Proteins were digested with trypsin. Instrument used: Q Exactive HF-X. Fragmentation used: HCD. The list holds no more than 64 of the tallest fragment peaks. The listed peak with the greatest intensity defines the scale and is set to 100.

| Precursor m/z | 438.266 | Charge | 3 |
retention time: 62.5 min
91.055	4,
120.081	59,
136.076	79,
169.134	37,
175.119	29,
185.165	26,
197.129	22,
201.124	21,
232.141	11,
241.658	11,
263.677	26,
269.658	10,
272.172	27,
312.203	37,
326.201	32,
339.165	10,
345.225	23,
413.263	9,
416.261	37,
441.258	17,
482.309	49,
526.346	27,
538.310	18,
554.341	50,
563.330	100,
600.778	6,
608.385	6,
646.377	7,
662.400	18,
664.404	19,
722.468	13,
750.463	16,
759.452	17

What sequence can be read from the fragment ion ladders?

Precursor neutral mass is 1311.776 Da (m/z 438.266, charge state 3+).

Reading from the C-terminal end, the y series starts at water plus a proton (19.018):
y1 175.119: +156.101 = R
y2 232.141: +57.022 = G
y3 345.225: +113.084 = L/I
y4 416.261: +71.036 = A
y5 563.330: +147.069 = F
y6 662.400: +99.070 = V
y7 759.452: +97.052 = P
Last y ion to MH+: 553.33 = a stretch of undetermined residues

Stepping through the b ions from the N-terminus, beginning from a proton (1.007):
b(n) 441.258: +440.251 = a stretch of undetermined residues
b(n) 554.341: +113.083 = L/I
b(n) 750.463: +196.122 = a gap that fits P + V (order open)

From these steps alone: (440.251 Da)LPVFALGR. Mass does not tell L from I, so L stands for either.

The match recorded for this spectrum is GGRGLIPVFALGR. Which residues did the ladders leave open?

440.251 = GGRGL (calculated 440.250)
Its calculated mass is 1311.778 Da, and the precursor gives 1311.776.

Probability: 0.99
Assigned peaks: y1 +R = 175.119; y2 +G = 232.141; y3 +L = 345.225; y4 +A = 416.261; y5 +F = 563.330; y6 +V = 662.400; y7 +P = 759.452; b5 = 441.258; b6 +I = 554.341; b7++ +P = 326.201; b8 +V = 750.463; a5 = 413.263; a6 = 526.346; a8 = 722.468; int PV-CO = 169.134; int PV = 197.129; imm. F = 120.081